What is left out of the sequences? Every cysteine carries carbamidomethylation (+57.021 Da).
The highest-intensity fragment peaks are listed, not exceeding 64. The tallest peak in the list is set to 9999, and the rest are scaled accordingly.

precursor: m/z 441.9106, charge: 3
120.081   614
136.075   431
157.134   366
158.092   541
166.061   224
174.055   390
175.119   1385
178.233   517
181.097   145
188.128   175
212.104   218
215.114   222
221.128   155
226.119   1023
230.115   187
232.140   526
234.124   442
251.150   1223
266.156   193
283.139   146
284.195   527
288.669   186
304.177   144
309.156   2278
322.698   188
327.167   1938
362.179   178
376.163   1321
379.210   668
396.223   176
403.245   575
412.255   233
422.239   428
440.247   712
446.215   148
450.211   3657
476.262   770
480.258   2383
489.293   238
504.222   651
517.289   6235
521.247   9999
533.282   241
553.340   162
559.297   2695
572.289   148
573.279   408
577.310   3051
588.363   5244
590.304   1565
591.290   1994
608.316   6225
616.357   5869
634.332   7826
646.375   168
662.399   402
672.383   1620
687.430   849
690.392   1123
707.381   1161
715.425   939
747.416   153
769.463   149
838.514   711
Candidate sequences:
- LHPQTIIAGW[Dioxidation]R [90%]
Chemical formula: C60H94N18O16
Theoretical neutral mass: 1322.7095 Da
Intensity explained: 49%
From protein: T-complex protein 1 subunit beta (LOC113508363, A0A7E5X1U5)
Location: 120-130
Organism: Trichoplusia ni
Peak assignments:
* 175.119 = y1
* 450.211 = y3
* 521.247 = y4
* 634.332 = y5
* 747.416 = y6
* 251.150 = b2
* 476.262 = b4
* 577.310 = b5
* 690.392 = b6
* 158.092 = y1-NH3
* 376.163 = y2-NH3
* 504.222 = y4-NH3
* 309.156 = y5-NH3 2+
* 559.297 = b5-H2O
* 672.383 = b6-H2O
* 662.399 = a6
* 212.104 = int(QT-H2O)
* 226.119 = int(PQ)
* 230.115 = int(QT)
* 327.167 = int(PQT)

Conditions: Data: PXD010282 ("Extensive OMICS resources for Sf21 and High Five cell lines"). Species listed for the study: Spodoptera frugiperda and Trichoplusia ni. The sample: strain: High Five; material: cells; extract: tryptic peptides, high pH reversed-phase prefractionated; method: MaxQuant Andromeda peak list, HCD FTMS. Proteolysis: trypsin. Charge deconvolution was applied to those fragments whose charge was readable.